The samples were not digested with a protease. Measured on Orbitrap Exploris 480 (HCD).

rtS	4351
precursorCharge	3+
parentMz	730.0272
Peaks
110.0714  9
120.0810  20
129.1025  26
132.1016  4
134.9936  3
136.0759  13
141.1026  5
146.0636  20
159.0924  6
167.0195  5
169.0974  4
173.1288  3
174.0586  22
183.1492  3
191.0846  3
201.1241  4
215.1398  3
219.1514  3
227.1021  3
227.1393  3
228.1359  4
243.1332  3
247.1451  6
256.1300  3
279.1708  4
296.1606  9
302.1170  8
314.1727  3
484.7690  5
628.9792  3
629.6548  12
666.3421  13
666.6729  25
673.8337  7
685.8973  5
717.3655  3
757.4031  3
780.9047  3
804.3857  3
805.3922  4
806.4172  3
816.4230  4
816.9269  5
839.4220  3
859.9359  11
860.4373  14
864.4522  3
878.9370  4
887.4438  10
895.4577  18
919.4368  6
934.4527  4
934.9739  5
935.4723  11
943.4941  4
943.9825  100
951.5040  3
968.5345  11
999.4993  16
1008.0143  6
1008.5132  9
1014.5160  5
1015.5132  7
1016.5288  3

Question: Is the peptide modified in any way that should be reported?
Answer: Yes, it has acetylation on the N-terminus.

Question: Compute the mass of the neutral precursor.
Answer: Using (m/z − 1.00728) × 3, the mass is 2187.060 Da.

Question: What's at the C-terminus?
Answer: Residue: leucine or isoleucine (L/I).

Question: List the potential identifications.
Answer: [Acetyl]-MQPASAKWYDRRDYVFI
ID confidence: 99%

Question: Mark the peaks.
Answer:
943.9825	y15^2
174.0586	b1
120.0810	imm F
146.0636	a1
895.4577	y14^2
999.4993	y16-NH3^2
860.4373	y13^2 isotope
136.0759	imm Y
629.6548	y15^3
968.5345	y7
859.9359	y13^2
935.4723	y15-NH3^2
1008.5132	y16^2 isotope
302.1170	b2
1008.0143	y16^2
159.0924	imm W
247.1451	internal-VF
934.9739	y15-H2O^2
816.9269	y12^2 isotope
141.1026	internal-PA-CO
484.7690	y7^2
816.4230	y12^2
169.0974	internal-PA
132.1016	y1
279.1708	y2
219.1514	internal-VF-CO
256.1300	internal-PAS
780.9047	y11^2
951.5040	y7-NH3